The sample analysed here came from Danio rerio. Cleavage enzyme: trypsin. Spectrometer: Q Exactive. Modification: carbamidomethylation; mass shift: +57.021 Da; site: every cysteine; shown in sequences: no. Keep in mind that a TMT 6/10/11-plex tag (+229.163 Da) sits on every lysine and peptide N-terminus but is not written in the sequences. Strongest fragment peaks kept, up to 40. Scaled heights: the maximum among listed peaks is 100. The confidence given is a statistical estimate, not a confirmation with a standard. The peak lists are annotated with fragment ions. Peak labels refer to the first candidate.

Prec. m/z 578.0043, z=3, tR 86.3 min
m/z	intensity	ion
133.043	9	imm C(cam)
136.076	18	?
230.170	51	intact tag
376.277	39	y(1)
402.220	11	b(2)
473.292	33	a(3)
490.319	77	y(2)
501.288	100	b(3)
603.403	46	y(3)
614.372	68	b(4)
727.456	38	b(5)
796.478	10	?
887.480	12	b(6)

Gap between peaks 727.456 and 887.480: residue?
It works out to 160.024, which fits cysteine (C) with carbamidomethylation (residue mass 160.031).

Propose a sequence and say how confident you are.
DGVILCELINK, near certain

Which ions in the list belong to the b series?
b2, b3, b4, b5 and b6.